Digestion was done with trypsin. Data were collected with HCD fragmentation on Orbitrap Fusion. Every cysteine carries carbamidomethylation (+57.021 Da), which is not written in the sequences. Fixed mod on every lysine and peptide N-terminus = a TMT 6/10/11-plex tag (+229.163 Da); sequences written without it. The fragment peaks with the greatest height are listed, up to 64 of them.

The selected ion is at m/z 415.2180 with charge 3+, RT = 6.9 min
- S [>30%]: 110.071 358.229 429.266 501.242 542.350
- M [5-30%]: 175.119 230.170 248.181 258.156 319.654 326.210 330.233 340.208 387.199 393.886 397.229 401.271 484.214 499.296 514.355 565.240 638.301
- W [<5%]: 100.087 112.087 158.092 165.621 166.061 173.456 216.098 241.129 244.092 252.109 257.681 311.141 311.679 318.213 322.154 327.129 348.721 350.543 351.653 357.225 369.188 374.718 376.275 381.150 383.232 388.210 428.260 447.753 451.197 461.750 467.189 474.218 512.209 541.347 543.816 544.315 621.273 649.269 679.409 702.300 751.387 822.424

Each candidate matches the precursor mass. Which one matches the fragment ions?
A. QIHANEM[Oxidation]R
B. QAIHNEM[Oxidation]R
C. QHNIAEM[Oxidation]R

Final answer: B, QAIHNEM[Oxidation]R.

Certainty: 0.99
Fragment assignments:
110.071 → imm(H)
112.087 → imm(R-NH3)
158.092 → y1-NH3
175.119 → y1
216.098 → int. NE-CO
230.170 → cleaved tag
244.092 → int. NE
252.109 → int. HN
258.156 → y2-CH4SO
319.654 → y5-CH4SO++
322.154 → y2
330.233 → a1
340.208 → b4++
351.653 → y5++
358.229 → b1
381.150 → int. HNE
387.199 → y3-CH4SO
393.886 → parent-CH4SO+++
397.229 → b5++
401.271 → a2
429.266 → b2
451.197 → y3
461.750 → b6++
501.242 → y4-CH4SO
514.355 → a3
542.350 → b3
565.240 → y4
638.301 → y5-CH4SO
679.409 → b4
702.300 → y5
751.387 → y6-CH4SO
822.424 → y7-CH4SO